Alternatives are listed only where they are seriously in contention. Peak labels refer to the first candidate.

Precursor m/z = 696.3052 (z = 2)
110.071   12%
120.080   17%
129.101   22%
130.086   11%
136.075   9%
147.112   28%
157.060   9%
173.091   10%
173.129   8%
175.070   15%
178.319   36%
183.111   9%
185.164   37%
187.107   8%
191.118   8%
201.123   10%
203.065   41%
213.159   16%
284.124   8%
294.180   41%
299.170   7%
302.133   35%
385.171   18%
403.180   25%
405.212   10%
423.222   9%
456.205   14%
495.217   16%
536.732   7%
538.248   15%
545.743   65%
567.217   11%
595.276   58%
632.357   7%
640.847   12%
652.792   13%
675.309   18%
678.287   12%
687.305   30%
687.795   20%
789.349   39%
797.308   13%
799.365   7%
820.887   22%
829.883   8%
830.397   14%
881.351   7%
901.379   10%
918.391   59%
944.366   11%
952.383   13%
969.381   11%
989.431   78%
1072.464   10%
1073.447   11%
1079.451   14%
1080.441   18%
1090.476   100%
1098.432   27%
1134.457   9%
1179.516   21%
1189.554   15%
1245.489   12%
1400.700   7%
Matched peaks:
- 110.07: immonium H
- 120.08: immonium F
- 129.10: y1-H2O
- 130.09: y1-NH3
- 147.11: y1
- 173.09: int. TA
- 173.13: int. VT-CO
- 175.07: a2
- 183.11: int. VT-H2O
- 201.12: int. VT
- 203.07: b2
- 284.12: b3-H2O
- 294.18: y2
- 302.13: b3
- 385.17: b4-H2O
- 403.18: b4
- 405.21: y3-H2O
- 423.22: y3
- 456.21: b5-H2O
- 495.22: y8 2+
- 536.73: y9-H2O 2+
- 538.25: y4
- 545.74: y9 2+
- 595.28: y10 2+
- 652.79: y11 2+
- 675.31: y5
- 687.31: p-H2O 2+
- 687.80: p-NH3 2+
- 789.35: y6
- 918.39: y7
- 969.38: b9
- 989.43: y8
- 1072.46: y9-H2O
- 1073.45: y9-NH3
- 1090.48: y9
- 1098.43: b10
- 1189.55: y10
- 1245.49: b11
Proposed peptides:
#1 SDVTAENHDEFK: confident
Formula: C58H86N16O24
Calculated mass: 1390.6001 Da
Precursor mass error: -3.0 ppm
Share of listed intensity explained: 73%
Bonds covered: 11 of 11
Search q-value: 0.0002
Measured neutral mass: 1390.596 Da
Cleavage: one end was not made by the enzyme

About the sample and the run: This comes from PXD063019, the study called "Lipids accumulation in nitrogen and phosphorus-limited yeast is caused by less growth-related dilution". Species listed for the study: Yarrowia lipolytica and Rhodotorula toruloides. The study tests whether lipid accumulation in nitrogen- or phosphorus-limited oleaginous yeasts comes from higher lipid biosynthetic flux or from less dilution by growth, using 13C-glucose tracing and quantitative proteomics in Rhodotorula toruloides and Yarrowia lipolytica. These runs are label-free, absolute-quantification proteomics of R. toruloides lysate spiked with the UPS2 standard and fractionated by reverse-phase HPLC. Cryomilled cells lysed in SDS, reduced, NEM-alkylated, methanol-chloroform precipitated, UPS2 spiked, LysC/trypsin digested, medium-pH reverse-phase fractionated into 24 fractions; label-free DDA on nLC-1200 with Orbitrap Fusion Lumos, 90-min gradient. Sample conditions: strain: IFO0880; material: cells; method: label-free data-dependent acquisition, Orbitrap Fusion Lumos. The sample was digested using trypsin. Fragment ions were generated by HCD.